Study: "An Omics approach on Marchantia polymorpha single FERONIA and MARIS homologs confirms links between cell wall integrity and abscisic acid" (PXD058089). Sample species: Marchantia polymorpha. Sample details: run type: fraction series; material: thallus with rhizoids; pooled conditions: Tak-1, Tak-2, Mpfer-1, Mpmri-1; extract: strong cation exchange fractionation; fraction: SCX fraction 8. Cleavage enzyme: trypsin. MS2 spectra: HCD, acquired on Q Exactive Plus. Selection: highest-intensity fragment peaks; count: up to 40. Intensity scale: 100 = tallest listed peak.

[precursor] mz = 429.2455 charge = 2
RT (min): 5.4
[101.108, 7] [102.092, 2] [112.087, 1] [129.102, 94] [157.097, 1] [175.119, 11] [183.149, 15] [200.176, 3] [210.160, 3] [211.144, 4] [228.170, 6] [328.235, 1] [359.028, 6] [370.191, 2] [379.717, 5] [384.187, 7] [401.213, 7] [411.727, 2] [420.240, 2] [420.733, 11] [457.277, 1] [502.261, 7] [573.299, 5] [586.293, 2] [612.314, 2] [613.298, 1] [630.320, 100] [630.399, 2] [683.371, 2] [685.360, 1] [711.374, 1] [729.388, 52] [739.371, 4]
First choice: KVGATPER
Confidence: 99%
Lower-ranked matches: none close
Elemental formula: C36H64N12O12
Mass error: -0.3 ppm
Share of listed intensity explained: 89%
Bonds covered: 6 of 7
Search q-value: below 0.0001
Neutral mass: 856.476 Da
Residues the ladder does not order: P6-E7
Ion assignments: y6 at 630.320; internal VG-CO at 129.102; y7 at 729.388; precursor-NH3^2+ at 420.733; y1 at 175.119; y3-NH3 at 384.187; y4 at 502.261; y3 at 401.213; a1 at 101.108; b2 at 228.170; y5 at 573.299; b2-NH3 at 211.144; b2-H2O at 210.160; a2 at 200.176; precursor-H2O^2+ at 420.240; y6-H2O at 612.314; b7 at 683.371; y6-NH3 at 613.298; y7-H2O at 711.374; b5 at 457.277; imm. R-NH3 at 112.087; internal VG at 157.097